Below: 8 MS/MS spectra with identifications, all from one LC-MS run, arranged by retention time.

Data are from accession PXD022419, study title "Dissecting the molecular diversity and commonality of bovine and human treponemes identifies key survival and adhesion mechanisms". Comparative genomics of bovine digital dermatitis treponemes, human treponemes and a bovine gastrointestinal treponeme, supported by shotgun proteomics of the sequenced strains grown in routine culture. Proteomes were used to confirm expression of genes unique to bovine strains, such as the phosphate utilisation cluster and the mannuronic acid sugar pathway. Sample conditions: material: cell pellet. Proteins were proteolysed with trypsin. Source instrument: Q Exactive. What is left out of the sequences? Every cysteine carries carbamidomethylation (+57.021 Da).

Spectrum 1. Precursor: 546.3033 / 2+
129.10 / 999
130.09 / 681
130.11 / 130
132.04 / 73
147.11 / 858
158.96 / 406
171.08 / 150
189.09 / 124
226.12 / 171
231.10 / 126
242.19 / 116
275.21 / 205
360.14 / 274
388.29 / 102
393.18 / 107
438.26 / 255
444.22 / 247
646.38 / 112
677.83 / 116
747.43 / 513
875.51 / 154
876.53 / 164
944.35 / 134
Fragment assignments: 147.11 is y1 | 275.21 is y2 | 388.29 is y3 | 646.38 is y5 | 747.43 is y6 | 875.51 is y7 | 438.26 is y7²⁺ | 130.09 is y1-NH3 | 189.09 is a2 | 231.10 is internal TE | 242.19 is internal LK | 360.14 is internal TEE
Ranking:
1) TDKTEELKK (near certain)
Modifications: none | Calculated mass: 1090.5870 Da | Cleavages seen: 6 of 8 | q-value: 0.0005 | From protein: S-adenosylmethionine synthase (metK, A0A0B7GQP7) | Position in protein: 378-386

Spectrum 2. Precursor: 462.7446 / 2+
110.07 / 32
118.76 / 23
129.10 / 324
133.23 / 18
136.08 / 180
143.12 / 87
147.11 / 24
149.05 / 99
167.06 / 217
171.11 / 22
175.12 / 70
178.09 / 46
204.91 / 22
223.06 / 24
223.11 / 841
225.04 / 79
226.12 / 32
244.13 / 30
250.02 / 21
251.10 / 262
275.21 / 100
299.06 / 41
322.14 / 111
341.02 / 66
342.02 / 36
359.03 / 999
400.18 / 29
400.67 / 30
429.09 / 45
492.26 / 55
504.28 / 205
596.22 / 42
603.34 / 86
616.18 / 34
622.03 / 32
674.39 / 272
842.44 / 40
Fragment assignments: 147.11 is y1 | 275.21 is y2 | 504.28 is y5 | 603.34 is y6 | 674.39 is y7 | 251.10 is b2 | 322.14 is b3 | 129.10 is y1-H2O | 244.13 is y5-NH3²⁺ | 223.11 is a2 | 143.12 is internal AV-CO | 171.11 is internal AV | 136.08 is imm Y
Ranking:
1) SYAVGGDKK (near certain)
Modifications: none | Calculated mass: 923.4712 Da | Cleavages seen: 5 of 8 | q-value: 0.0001 | From protein: Major capsid protein E (FUT82_00560, A0A0B7GZV8) | Position in protein: 72-80

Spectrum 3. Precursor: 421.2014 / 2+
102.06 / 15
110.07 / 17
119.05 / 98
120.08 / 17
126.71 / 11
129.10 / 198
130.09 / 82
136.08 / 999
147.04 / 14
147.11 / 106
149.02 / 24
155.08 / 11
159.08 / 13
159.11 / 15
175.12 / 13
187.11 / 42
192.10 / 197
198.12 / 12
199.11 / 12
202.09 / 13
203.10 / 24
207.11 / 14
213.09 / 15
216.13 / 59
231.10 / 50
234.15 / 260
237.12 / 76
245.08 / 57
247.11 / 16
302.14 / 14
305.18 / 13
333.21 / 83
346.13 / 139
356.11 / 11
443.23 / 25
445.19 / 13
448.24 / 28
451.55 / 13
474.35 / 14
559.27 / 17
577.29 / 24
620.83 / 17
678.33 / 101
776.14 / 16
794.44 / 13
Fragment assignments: 147.11 is y1 | 234.15 is y2 | 333.21 is y3 | 448.24 is y4 | 577.29 is y5 | 678.33 is y6 | 129.10 is y1-H2O | 130.09 is y1-NH3 | 216.13 is y2-H2O | 559.27 is y5-H2O | 247.11 is b2-H2O | 237.12 is a2 | 159.11 is internal VS-CO | 187.11 is internal VS | 203.10 is internal TE-CO | 213.09 is internal TE-H2O | 231.10 is internal TE | 245.08 is internal ED | 302.14 is internal DVS | 346.13 is internal TED | 445.19 is internal TEDV | 102.06 is imm E | 136.08 is imm Y
Ranking:
1) YTEDVSK (near certain)
Modifications: none | Calculated mass: 840.3865 Da | Cleavages seen: 6 of 6 | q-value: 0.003 | From protein: PASTA domain protein (FUT82_08320, A0A0B7GVH5) | Position in protein: 76-82

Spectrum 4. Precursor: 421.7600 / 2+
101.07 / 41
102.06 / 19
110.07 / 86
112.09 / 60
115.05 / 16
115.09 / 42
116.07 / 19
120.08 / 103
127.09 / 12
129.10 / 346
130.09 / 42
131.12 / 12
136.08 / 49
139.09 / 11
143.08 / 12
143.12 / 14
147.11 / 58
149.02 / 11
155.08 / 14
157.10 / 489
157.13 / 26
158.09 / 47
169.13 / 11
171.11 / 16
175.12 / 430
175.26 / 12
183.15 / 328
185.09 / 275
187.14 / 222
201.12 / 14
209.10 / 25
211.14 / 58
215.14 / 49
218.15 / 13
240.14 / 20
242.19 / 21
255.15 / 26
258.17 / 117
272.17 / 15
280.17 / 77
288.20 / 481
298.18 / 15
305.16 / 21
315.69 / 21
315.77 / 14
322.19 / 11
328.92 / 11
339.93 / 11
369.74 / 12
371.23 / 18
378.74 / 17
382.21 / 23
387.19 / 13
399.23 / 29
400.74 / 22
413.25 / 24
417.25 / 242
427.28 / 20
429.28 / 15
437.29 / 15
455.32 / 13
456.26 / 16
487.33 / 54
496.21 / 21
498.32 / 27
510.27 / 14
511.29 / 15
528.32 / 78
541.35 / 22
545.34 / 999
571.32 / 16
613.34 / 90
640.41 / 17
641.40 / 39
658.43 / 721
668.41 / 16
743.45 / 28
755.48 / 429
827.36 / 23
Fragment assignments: 175.12 is y1 | 288.20 is y2 | 417.25 is y3 | 545.34 is y4 | 658.43 is y5 | 755.48 is y6 | 185.09 is b2 | 298.18 is b3 | 158.09 is y1-NH3 | 528.32 is y4-NH3 | 641.40 is y5-NH3 | 280.17 is b3-H2O | 157.10 is a2 | 183.15 is internal PI-CO | 211.14 is internal PI | 242.19 is internal IK | 371.23 is internal IKE | 102.06 is imm E | 112.09 is imm R-NH3
Ranking:
1) SPIKELR (near certain)
Modifications: none | Calculated mass: 841.5022 Da | Cleavages seen: 6 of 6 | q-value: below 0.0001

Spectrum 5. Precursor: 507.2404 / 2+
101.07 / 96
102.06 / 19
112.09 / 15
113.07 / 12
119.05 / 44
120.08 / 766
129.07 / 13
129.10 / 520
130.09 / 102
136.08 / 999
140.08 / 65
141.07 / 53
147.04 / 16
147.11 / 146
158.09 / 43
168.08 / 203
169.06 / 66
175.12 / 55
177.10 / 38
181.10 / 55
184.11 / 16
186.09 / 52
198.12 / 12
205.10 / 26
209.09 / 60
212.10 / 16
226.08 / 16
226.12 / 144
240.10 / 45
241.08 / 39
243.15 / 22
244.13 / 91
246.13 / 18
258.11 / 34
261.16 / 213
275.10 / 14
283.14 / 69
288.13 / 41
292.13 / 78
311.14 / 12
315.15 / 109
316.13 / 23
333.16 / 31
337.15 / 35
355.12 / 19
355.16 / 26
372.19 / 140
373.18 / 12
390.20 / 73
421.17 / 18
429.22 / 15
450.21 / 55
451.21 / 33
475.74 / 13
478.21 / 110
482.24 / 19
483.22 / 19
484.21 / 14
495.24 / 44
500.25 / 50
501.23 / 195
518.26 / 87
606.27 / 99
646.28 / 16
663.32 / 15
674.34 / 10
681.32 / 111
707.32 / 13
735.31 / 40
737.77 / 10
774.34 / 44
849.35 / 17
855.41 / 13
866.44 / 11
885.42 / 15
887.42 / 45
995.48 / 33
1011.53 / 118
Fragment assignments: 147.11 is y1 | 261.16 is y2 | 390.20 is y3 | 518.26 is y4 | 681.32 is y5 | 186.09 is b2 | 333.16 is b3 | 129.10 is y1-H2O | 130.09 is y1-NH3 | 243.15 is y2-H2O | 244.13 is y2-NH3 | 372.19 is y3-H2O | 500.25 is y4-H2O | 501.23 is y4-NH3 | 663.32 is y5-H2O | 168.08 is b2-H2O | 169.06 is b2-NH3 | 315.15 is b3-H2O | 316.13 is b3-NH3 | 478.21 is b4-H2O | 606.27 is b5-H2O | 735.31 is b6-H2O | 101.07 is a1 | 158.09 is a2 | 240.10 is internal QE-H2O | 258.11 is internal QE | 283.14 is internal FY-CO | 292.13 is internal YQ | 311.14 is internal FY | 421.17 is internal YQE | 102.06 is imm E | 120.08 is imm F | 136.08 is imm Y
Ranking:
1) QGFYQENK (near certain)
Modifications: none | Calculated mass: 1012.4614 Da | Cleavages seen: 6 of 7 | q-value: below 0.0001 | From protein: protein-glutamate O-methyltransferase (cheR, A0A0B7GS86) | Position in protein: 153-160

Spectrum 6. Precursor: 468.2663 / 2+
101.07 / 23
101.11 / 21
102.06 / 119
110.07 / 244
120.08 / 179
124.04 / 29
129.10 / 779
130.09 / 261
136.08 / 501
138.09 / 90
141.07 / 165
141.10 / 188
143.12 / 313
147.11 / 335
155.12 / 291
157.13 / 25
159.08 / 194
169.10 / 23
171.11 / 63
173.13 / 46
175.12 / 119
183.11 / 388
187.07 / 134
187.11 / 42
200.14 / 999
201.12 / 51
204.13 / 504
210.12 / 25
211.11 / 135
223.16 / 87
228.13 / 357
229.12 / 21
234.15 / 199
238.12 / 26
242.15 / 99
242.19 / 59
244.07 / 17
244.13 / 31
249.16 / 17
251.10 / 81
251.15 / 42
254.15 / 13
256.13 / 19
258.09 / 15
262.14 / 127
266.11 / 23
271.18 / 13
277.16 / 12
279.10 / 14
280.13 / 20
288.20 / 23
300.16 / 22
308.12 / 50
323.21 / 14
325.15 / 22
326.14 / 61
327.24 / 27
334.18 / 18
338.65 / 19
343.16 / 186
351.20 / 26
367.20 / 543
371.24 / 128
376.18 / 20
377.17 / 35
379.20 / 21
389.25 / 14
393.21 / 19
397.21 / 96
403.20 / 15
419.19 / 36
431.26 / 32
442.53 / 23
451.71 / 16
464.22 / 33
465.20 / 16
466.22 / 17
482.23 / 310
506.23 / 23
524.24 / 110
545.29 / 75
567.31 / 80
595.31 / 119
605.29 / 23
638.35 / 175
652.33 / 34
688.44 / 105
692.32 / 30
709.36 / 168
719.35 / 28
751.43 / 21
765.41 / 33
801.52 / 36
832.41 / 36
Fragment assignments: 147.11 is y1 | 262.14 is y2 | 377.17 is y3 | 524.24 is y4 | 652.33 is y5 | 171.11 is b2 | 129.10 is y1-H2O | 130.09 is y1-NH3 | 244.13 is y2-H2O | 506.23 is y4-H2O | 271.18 is b5-H2O²⁺ | 143.12 is a2 | 101.11 is imm K | 120.08 is imm F
Ranking:
1) GILKFDDK (very likely)
Modifications: none | Calculated mass: 934.5124 Da | Cleavages seen: 6 of 7 | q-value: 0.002

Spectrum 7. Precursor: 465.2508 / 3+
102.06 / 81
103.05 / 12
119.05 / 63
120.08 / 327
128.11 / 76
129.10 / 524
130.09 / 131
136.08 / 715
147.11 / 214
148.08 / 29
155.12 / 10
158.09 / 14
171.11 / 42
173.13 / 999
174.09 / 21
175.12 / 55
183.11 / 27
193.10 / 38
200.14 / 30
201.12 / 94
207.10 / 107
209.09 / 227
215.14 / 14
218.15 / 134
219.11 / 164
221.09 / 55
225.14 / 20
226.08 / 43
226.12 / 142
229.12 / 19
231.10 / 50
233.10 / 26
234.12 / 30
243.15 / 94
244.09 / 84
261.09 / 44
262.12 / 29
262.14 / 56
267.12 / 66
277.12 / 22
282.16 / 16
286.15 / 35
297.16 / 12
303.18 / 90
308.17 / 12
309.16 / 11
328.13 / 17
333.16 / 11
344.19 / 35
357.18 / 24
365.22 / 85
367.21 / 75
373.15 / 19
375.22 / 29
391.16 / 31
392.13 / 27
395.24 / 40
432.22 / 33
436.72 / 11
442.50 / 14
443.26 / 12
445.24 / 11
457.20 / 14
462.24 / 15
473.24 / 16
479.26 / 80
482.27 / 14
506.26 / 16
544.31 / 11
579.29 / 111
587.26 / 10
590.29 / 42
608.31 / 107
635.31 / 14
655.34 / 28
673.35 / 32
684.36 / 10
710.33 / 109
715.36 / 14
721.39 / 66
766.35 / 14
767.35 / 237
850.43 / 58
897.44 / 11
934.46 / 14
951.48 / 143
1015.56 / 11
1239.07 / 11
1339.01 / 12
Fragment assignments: 147.11 is y1 | 218.15 is y2 | 365.22 is y3 | 183.11 is y3²⁺ | 479.26 is y4 | 608.31 is y5 | 721.39 is y6 | 850.43 is y7 | 951.48 is y8 | 201.12 is b2 | 443.26 is b4 | 544.31 is b5 | 673.35 is b6 | 129.10 is y1-H2O | 130.09 is y1-NH3 | 200.14 is y2-H2O | 462.24 is y4-NH3 | 590.29 is y5-H2O | 934.46 is y8-NH3 | 297.16 is b3-H2O | 655.34 is b6-H2O | 506.26 is b9-H2O²⁺ | 173.13 is a2 | 333.16 is internal NFA | 357.18 is internal IEN | 373.15 is internal ENF-H2O | 391.16 is internal ENF | 473.24 is internal NKTE | 102.06 is imm E | 120.08 is imm F
Ranking:
1) SLNKTEIENFAK (near certain)
Modifications: none | Calculated mass: 1392.7249 Da | Cleavages seen: 9 of 11 | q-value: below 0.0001
Looks chimeric with: YGMFEQR, charge 2, m/z 465.71; its peaks: 175.12 is y1 | 221.09 is b2 | 303.18 is y2 | 432.22 is y3 | 579.29 is y4 | 710.33 is y5 | 767.35 is y6

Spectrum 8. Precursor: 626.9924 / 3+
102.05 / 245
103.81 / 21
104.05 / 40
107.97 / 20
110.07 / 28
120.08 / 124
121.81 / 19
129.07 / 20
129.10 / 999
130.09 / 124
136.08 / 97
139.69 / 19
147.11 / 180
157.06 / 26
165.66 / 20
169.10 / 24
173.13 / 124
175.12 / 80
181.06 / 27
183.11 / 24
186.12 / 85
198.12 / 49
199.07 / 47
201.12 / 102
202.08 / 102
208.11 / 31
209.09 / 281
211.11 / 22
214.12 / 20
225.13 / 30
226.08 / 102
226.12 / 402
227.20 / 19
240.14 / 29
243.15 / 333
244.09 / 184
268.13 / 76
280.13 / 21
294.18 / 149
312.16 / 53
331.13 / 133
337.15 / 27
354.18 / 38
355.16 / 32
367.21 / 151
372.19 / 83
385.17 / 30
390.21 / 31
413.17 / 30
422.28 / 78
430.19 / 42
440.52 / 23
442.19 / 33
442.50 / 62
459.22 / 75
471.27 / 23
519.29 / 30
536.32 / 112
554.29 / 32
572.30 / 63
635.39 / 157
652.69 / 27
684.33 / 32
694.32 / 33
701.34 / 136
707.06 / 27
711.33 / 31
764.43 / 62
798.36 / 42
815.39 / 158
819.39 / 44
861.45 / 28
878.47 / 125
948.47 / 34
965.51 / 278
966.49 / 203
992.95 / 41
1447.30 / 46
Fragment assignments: 147.11 is y1 | 294.18 is y2 | 422.28 is y3 | 536.32 is y4 | 635.39 is y5 | 764.43 is y6 | 878.47 is y7 | 965.51 is y8 | 243.15 is b2 | 372.19 is b3 | 459.22 is b4 | 572.30 is b5 | 701.34 is b6 | 815.39 is b7 | 129.10 is y1-H2O | 130.09 is y1-NH3 | 519.29 is y4-NH3 | 861.45 is y7-NH3 | 948.47 is y8-NH3 | 225.13 is b2-H2O | 226.12 is b2-NH3 | 354.18 is b3-H2O | 355.16 is b3-NH3 | 442.19 is b4-NH3 | 554.29 is b5-H2O | 798.36 is b7-NH3 | 173.13 is internal SI-CO | 183.11 is internal SI-H2O | 186.12 is internal NV-CO | 201.12 is internal SI | 202.08 is internal SN | 214.12 is internal NV | 226.08 is internal EN-H2O | 244.09 is internal EN | 331.13 is internal SNE | 390.21 is internal NKF | 430.19 is internal ENVS | 102.05 is imm E | 120.08 is imm F
Ranking:
1) NKESIENVSNEVNKFK (near certain)
Modifications: none | Calculated mass: 1877.9483 Da | Cleavages seen: 14 of 15 | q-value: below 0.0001